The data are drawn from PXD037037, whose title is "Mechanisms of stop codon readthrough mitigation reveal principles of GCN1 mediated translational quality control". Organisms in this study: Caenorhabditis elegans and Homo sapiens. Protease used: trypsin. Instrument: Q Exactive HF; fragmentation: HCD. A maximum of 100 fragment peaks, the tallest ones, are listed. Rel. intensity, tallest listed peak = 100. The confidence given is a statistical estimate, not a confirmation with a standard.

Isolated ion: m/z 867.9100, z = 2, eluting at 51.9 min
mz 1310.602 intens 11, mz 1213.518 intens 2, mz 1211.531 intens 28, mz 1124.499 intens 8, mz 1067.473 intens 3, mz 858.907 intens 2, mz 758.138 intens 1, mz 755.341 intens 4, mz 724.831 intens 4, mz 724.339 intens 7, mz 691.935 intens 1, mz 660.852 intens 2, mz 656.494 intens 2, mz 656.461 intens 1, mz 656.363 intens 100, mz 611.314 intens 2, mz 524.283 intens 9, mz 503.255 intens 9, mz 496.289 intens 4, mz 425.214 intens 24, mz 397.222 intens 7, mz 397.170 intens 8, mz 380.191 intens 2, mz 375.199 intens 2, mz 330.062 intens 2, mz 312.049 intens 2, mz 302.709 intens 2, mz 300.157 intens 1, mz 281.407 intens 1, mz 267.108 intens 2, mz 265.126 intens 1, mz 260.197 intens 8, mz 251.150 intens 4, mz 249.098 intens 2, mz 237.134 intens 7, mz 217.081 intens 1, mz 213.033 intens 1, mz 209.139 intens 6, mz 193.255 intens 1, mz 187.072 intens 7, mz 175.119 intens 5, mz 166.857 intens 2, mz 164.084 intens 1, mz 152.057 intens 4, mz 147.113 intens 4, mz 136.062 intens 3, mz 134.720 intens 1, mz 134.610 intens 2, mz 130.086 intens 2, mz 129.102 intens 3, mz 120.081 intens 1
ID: SSIHVSGGFTSGDQAER
Chance of being right: 99%
Mods: none
Chemical formula: C71H111N23O28
Calculated monoisotopic mass: 1733.7969 Da
Intensity explained: 39%
Bond coverage: 8 of 16
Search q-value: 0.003
Source protein: Protein irg-7 (irg-7, A0A131MBU3)
Protein's organism: Caenorhabditis elegans
Annotated peaks: 175.119: y(1), 375.199: y(3), 503.255: y(4), 1067.473: y(10), 1124.499: y(11), 1211.531: y(12), 1310.602: y(13), 724.339: y(14)^2, 425.214: b(4), 524.283: b(5), 611.314: b(6), 397.222: a(4), 496.289: a(5), 858.907: precursor-H2O^2, 120.081: immonium F